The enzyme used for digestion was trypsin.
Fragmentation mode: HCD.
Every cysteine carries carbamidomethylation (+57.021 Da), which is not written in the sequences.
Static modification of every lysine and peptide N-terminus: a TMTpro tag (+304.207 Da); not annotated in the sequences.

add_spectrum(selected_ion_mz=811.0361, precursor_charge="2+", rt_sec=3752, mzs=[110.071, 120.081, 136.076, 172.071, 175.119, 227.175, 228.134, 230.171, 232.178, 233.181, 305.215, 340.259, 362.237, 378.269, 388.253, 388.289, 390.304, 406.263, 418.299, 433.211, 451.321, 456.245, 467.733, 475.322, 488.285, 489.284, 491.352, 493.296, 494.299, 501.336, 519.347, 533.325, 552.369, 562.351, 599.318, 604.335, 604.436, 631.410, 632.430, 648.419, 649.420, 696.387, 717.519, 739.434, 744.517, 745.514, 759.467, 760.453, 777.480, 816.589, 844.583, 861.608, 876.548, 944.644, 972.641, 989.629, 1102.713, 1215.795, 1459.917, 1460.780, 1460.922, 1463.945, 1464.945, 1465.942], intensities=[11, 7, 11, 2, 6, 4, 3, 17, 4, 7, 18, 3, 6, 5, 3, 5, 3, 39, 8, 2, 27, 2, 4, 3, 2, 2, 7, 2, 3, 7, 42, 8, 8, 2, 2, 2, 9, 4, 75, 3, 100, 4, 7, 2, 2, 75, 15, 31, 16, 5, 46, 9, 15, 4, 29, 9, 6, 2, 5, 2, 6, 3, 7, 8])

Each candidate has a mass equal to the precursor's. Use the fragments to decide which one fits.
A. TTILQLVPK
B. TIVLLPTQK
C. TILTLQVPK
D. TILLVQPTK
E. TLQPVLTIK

Answer: D, TILLVQPTK.

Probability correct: 90%
Identified fragments: y1 at 451.321, y2 at 552.369, y3 at 649.420, y4 at 777.480, y5 at 876.548, y6 at 989.629, y7 at 1102.713, y8 at 1215.795, b1 at 406.263, b2 at 519.347, b3 at 632.430, b4 at 745.514, b5 at 844.583, b6 at 972.641, y3-H2O at 631.410, y4-H2O at 759.467, y4-NH3 at 760.453, b2-H2O at 501.336, a1 at 378.269, a2 at 491.352, a3 at 604.436, a4 at 717.519, a5 at 816.589, a6 at 944.644, int. IL at 227.175, int. VQ at 228.134, int. ILL at 340.259, tag ion at 305.215